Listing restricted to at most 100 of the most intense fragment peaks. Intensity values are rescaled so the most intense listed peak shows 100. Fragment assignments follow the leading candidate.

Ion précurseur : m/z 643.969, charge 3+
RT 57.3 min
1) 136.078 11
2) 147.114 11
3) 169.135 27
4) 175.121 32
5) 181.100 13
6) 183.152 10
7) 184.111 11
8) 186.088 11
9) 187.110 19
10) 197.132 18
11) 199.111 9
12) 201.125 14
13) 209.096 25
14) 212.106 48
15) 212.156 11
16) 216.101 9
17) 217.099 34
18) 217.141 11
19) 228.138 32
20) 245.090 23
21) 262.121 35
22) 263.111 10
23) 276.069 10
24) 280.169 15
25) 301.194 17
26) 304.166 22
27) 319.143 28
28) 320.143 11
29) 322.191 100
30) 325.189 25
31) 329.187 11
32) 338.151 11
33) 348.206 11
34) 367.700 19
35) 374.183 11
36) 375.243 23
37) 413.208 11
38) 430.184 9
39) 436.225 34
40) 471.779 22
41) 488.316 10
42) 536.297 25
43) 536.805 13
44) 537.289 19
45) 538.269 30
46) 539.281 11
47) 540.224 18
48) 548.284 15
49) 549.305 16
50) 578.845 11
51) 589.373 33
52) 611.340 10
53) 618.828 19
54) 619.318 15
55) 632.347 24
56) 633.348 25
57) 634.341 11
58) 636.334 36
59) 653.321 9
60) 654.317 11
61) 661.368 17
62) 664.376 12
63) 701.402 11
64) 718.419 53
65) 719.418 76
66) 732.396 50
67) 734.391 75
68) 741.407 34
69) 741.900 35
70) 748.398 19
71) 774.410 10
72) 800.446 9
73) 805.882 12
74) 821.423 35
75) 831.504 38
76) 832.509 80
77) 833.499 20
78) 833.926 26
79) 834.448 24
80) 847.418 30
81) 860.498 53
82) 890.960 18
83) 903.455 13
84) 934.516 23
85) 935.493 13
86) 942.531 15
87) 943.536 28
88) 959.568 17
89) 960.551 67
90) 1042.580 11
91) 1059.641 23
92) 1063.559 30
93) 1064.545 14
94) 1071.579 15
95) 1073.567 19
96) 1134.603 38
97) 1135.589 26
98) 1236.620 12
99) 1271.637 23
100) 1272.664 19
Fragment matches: 175.121 (y1 +R) | 304.166 (y2 +E) | 774.410 (y6) | 903.455 (y7 +E) | 1073.567 (y9 +GL) | 537.289 (y9^2+) | 1236.620 (y10 +Y) | 618.828 (y10^2+) | 805.882 (y13^2+ +DC[Carbamidomethyl]V) | 136.078 (imm Y)
Suggested sequence: DGFDC[Carbamidomethyl]VYGLELNKDER
Confidence: 0.80
Runners-up: something else - 0.20

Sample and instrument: The sample comes from Homo sapiens. Protease for the digest: trypsin. Fragmentation by HCD; spectra measured on Q Exactive.